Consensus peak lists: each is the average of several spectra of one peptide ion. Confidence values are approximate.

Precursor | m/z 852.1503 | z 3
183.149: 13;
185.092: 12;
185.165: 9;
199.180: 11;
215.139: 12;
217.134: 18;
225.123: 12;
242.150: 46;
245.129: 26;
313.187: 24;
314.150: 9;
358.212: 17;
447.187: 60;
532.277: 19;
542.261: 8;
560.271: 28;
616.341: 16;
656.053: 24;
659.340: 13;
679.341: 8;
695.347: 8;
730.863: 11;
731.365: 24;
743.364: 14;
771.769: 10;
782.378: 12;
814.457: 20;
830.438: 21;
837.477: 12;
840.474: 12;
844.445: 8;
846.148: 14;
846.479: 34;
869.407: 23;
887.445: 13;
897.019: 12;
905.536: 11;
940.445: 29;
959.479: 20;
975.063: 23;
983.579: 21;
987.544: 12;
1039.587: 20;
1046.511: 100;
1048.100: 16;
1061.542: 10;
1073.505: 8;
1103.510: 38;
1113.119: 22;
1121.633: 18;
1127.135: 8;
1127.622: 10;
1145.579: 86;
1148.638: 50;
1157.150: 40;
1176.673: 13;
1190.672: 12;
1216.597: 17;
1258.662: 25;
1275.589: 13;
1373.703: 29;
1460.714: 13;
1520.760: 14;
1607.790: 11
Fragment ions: 987.54: y9, 905.54: y16++, 983.58: y18++, 1048.10: y19++, 1121.63: y20++, 1157.15: y21++, 771.77: y21+++, 814.46: y22+++, 242.15: b2, 313.19: b3, 844.45: b8, 1190.67: b22++, 358.21: y3-NH3, 897.02: y16-NH3++, 975.06: y18-NH3++, 1039.59: y19-NH3++, 1113.12: y20-NH3++, 1148.64: y21-NH3++, 225.12: b2-NH3, 846.15: precursor-H2O+++, 846.48: precursor-NH3+++
Sequence: LQAFEGVVIAIRNRGLHSAFTVR
Confidence: 90%
Other contenders: none found
Modifications: none
Intensity explained: 33%
Bonds covered: 9 of 22
Protein match: Large ribosomal subunit protein bL19 (rplS, P0A7K6)
Residues: 40-62
Organism: Escherichia coli
Residues the ladder does not order: G6-V7, I9-R14, G15-V22

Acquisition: Biological source: Escherichia coli. Fragmentation technique: HCD.